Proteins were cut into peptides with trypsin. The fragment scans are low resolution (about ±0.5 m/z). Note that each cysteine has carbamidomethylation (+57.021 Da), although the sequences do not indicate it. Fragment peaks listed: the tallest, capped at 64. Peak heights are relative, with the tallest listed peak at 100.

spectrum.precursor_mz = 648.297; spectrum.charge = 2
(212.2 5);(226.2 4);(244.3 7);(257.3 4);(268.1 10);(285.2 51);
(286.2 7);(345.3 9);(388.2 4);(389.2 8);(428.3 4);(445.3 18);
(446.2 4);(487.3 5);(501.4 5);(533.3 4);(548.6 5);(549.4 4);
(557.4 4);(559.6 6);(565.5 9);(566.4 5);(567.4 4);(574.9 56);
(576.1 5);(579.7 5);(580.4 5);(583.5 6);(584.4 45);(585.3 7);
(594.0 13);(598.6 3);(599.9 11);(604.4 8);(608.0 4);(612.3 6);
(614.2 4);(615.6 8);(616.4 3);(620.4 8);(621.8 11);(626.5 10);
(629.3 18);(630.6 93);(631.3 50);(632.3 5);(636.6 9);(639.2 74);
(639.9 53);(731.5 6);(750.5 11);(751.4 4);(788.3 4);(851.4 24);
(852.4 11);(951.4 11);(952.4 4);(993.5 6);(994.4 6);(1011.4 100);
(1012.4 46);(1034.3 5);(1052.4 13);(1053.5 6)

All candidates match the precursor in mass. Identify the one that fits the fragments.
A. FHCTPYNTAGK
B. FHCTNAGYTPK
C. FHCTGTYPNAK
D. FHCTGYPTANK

B: FHCTNAGYTPK.

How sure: firm
Assigned peaks:
226.2: y2-H2O+
244.3: y2+
257.3: a2+
285.2: b2+
345.3: y3+
445.3: b3+
446.2: b3+ iso1
574.9: y10++
639.2: precursor-H2O++
731.5: b6+
750.5: y7+
751.4: y7+ iso1
788.3: b7+
851.4: y8+
852.4: y8+ iso1
951.4: b8+
952.4: b8+ iso1
993.5: y9-H2O+
1011.4: y9+
1012.4: y9+ iso1
1052.4: b9+
1053.5: b9+ iso1